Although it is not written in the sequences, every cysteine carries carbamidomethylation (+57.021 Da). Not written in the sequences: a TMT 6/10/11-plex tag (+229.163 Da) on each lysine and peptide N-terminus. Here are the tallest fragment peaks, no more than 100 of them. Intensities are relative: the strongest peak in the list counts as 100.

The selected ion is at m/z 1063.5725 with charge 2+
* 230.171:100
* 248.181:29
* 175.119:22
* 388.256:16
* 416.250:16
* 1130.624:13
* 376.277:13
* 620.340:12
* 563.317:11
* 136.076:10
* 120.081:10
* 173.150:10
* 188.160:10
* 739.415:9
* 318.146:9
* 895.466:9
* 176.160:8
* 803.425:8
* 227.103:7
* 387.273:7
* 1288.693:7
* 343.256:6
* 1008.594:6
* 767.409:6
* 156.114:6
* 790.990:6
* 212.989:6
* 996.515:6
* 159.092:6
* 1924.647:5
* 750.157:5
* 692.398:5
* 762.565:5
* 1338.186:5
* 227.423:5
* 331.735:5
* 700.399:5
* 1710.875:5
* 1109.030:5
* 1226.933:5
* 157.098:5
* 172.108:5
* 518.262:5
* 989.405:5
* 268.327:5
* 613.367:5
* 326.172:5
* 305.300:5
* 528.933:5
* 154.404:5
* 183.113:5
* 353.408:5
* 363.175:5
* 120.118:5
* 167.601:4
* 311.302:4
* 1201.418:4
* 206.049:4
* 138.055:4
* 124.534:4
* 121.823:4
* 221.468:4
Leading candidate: WFGFAGTPGYLSPEVLR
P(correct): 0.99
Mods: only the fixed ones
Formula: C100[13C]4H149N22[15N]O25
Precursor error: +4.9 ppm
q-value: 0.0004
Identified fragments: 230.171 tag ion, 175.119 y1, 388.256 a1, 416.250 b1, 1130.624 y10, 620.340 b3, 563.317 b2, 136.076 imm Y, 120.081 imm F, 739.415 a4, 318.146 PGY internal, 895.466 b6, 387.273 y3, 1288.693 y12, 767.409 b4, 996.515 b7, 159.092 imm W, 700.399 y6, 1710.875 y16, 518.262 PGYLS internal, 613.367 y5, 326.172 PEV internal

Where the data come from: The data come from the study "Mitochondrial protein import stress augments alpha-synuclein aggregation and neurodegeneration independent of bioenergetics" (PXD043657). The sample was obtained from Mus musculus. Sample details: material: spinal cord, Triton X-100 insoluble fraction; extract: 0.5% Triton X-100 insoluble fraction. The proteins had been digested by trypsin. Spectra from Orbitrap Fusion Lumos.